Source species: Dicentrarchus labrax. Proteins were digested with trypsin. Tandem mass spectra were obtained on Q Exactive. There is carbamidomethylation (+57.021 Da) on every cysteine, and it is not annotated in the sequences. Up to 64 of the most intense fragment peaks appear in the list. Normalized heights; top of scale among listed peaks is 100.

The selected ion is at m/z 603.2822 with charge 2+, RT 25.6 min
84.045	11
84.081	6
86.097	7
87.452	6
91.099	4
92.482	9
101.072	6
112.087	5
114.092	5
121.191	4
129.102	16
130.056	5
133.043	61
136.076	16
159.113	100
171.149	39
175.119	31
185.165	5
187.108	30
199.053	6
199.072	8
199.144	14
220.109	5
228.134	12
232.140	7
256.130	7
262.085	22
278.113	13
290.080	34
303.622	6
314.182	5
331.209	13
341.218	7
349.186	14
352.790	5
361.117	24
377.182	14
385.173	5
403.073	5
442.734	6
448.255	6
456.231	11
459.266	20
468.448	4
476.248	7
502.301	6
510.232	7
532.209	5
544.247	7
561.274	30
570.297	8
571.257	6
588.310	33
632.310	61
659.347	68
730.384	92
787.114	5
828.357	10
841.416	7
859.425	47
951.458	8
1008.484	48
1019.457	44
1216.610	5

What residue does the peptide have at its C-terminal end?
Arginine, symbol R.

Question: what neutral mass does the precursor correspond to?
1204.550 Da, where the mass equals 2 times (m/z − 1.00728).

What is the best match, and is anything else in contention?
* SVCEAAEQGVR (confidence 99%)

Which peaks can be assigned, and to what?
| m/z | ion |
|---|---|
| 175.12 | y(1) |
| 331.21 | y(3) |
| 459.27 | y(4) |
| 588.31 | y(5) |
| 659.35 | y(6) |
| 730.38 | y(7) |
| 859.43 | y(8) |
| 1019.46 | y(9) |
| 510.23 | y(9)^2 |
| 187.11 | b(2) |
| 314.18 | y(3)-NH3 |
| 570.30 | y(5)-H2O |
| 841.42 | y(8)-H2O |
| 159.11 | a(2) |
| 262.09 | int(CE-CO) |
| 290.08 | int(CE) |
| 361.12 | int(CEA) |
| 84.05 | imm E-H2O |
| 101.07 | imm Q |
| 112.09 | imm R-NH3 |
| 133.04 | imm C(cam) |
Likely also present: VVGGYVAGGSGQR, 2+, precursor 603.81. Ions: b(2) 199.14, b(5) 476.25, y(6) 561.27, y(7) 632.31, y(10) 951.46, y(11) 1008.48